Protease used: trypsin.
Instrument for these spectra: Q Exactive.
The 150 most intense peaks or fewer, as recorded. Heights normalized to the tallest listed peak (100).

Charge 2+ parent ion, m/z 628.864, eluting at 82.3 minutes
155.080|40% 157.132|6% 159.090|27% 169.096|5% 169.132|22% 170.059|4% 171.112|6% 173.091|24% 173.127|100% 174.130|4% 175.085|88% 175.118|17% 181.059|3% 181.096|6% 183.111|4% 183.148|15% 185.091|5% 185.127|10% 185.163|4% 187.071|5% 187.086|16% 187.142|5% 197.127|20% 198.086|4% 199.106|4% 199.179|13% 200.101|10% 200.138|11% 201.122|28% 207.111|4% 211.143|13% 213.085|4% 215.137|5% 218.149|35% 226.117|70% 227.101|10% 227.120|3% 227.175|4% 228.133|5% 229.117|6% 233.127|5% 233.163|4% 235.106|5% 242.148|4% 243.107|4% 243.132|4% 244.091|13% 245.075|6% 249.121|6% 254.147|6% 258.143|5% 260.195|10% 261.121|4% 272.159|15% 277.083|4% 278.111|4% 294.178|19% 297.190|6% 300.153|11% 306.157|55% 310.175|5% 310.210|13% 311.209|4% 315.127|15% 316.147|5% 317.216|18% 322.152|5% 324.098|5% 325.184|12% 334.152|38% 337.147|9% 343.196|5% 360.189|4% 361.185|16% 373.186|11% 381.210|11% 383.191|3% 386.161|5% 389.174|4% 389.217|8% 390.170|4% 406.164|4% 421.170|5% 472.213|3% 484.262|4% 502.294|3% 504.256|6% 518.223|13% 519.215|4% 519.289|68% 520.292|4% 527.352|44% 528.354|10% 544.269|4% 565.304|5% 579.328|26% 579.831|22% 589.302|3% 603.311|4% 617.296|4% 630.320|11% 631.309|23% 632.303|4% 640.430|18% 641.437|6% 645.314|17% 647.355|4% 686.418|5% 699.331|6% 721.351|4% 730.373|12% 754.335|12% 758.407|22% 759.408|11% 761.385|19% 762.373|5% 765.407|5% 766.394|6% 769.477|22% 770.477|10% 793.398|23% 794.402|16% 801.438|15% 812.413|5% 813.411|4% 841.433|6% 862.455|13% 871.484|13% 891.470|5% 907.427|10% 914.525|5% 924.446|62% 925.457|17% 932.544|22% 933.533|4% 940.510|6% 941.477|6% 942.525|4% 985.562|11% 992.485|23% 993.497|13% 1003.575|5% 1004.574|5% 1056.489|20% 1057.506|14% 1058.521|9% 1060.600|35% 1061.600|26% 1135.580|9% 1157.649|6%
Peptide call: VPGAYELPIVAK, near certain
PTMs: none
Theoretical neutral mass: 1255.7176 Da
Matched intensity: 30%
Identified fragments: 169.132 -> a2 | 197.127 -> b2 | 200.138 -> y2-H2O | 201.122 -> y2-NH3 | 218.149 -> y2 | 226.117 -> int(PGA) | 227.120 -> int(PGA) isotope | 254.147 -> b3 | 297.190 -> a4 | 310.210 -> int(PIV) | 317.216 -> y3 | 325.184 -> b4 | 421.170 -> int(GAYE) | 502.294 -> y9++ | 518.223 -> int(PGAYE) | 527.352 -> y5 | 528.354 -> y5 isotope | 579.328 -> y11++ | 579.831 -> y11++ isotope | 631.309 -> int(PGAYEL) | 640.430 -> y6 | 641.437 -> y6 isotope | 730.373 -> b7 | 769.477 -> y7 | 770.477 -> y7 isotope | 914.525 -> y8-H2O | 932.544 -> y8 | 940.510 -> b9 | 985.562 -> y9-H2O | 1003.575 -> y9 | 1004.574 -> y9 isotope | 1060.600 -> y10 | 1061.600 -> y10 isotope | 1157.649 -> y11